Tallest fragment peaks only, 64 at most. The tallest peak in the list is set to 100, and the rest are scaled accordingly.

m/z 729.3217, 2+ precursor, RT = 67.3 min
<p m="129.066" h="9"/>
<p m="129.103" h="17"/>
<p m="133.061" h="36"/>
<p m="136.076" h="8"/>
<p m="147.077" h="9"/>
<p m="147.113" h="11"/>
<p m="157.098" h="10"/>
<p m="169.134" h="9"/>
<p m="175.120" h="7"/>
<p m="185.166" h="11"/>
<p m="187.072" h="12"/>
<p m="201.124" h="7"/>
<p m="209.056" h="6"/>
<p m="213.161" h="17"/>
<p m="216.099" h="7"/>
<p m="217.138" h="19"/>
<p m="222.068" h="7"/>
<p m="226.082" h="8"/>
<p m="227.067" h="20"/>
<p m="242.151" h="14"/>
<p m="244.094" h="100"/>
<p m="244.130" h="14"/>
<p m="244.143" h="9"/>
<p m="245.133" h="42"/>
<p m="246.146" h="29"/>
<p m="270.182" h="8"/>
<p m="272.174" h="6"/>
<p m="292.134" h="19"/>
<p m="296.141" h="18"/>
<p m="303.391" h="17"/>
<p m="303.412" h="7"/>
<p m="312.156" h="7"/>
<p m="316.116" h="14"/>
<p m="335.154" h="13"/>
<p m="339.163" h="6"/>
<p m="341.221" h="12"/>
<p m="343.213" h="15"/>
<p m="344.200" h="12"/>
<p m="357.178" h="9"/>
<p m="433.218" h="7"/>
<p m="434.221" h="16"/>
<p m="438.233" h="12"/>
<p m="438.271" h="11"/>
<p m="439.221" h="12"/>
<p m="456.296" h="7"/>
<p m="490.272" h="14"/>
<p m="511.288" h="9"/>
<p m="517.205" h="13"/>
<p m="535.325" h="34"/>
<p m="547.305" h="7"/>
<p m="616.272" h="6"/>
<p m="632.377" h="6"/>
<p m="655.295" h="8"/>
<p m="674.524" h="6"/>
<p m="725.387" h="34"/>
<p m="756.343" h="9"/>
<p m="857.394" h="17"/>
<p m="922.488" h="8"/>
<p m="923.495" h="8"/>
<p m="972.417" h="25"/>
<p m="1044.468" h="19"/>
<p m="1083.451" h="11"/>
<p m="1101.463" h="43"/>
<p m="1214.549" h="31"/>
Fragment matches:
m/z 147.11: y1 +K
m/z 439.22: y3 +YE
m/z 655.30: y5 +SE
m/z 756.34: y6 +T
m/z 857.39: y7 +T
m/z 972.42: y8 +D
m/z 1101.46: y9 +E
m/z 1214.55: y10 +I
m/z 244.09: b2 +DQ
m/z 357.18: b3 +I
m/z 129.10: y1-H2O
m/z 1083.45: y9-H2O
m/z 226.08: b2-H2O
m/z 227.07: b2-NH3
m/z 216.10: a2
m/z 136.08: imm. Y
Matches:
* DQIEDTTSEYEK (99%)
Modifications: none
Chemical formula: C60H92N14O28
Explained intensity: 35%
Cleavages seen: 8 of 11
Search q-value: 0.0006
From protein: Heat shock protein 60A (Hsp60A, O02649)
Organism: Drosophila melanogaster
Observed mass: 1456.629 Da
Order not fixed by the main ion series: D1-Q2, S8-E9, Y10-E11

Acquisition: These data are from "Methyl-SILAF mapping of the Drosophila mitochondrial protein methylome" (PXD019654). Sample source (organism): Drosophila melanogaster. Peptides were generated by digestion with trypsin. The fragmentation method was HCD.